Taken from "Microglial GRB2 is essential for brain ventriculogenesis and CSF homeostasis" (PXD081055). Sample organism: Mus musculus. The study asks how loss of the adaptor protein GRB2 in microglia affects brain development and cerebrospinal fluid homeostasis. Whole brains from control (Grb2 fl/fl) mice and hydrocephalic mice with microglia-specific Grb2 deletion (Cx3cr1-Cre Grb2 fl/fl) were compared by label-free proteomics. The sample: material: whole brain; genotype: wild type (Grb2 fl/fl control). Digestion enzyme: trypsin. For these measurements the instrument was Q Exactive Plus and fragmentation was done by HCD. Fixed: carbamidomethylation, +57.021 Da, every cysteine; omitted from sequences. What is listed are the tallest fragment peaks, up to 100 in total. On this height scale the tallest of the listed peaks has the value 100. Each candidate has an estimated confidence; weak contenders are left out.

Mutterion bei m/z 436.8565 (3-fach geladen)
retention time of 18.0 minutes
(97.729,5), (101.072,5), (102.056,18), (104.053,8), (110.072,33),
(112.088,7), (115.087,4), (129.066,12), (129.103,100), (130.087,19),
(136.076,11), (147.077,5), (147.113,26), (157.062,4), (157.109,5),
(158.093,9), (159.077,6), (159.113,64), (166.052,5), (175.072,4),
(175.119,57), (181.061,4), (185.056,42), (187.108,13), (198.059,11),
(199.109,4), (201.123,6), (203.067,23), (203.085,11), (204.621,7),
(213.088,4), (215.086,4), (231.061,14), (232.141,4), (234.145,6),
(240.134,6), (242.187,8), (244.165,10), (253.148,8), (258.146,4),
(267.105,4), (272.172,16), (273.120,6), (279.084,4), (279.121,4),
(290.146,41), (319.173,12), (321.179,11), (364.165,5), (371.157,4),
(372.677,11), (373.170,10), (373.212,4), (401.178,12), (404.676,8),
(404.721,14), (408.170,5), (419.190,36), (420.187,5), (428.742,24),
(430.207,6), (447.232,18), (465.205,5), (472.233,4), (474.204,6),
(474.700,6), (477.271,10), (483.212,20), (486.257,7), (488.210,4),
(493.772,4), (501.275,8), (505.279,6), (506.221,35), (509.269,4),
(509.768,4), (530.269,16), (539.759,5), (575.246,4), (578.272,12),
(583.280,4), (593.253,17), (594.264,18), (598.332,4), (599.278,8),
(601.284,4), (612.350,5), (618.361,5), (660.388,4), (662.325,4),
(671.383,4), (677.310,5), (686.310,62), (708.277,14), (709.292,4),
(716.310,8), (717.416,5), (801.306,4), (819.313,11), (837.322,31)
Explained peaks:
y1	175.119
y2	290.146
y3	419.190
y4	506.221
y5	593.253
y6	708.277
y7	837.322
y8++	483.212
y9++	539.759
b2	231.061
b5	601.284
b6	716.310
y1-H2O	157.109
y1-NH3	158.093
y2-NH3	273.120
y3-H2O	401.178
y4-H2O	488.210
y5-H2O	575.246
y7-H2O	819.313
y8-H2O++	474.204
y8-NH3++	474.700
a2	203.067
int(KED)	373.170
int(DLKE)	486.257
Imm-E	102.056
Imm-R-NH3	112.088
Suggested sequence: DDLKEDSSEDR
P(correct): 0.99
Share of listed intensity explained: 33%
Bond coverage: 9 of 10
Protein match: Brevican core protein (Bcan, Q61361)
Position in protein: 23-33
Protein's organism: Mus musculus
Specificity: one end was not made by the enzyme
Residues whose order the peaks leave open: none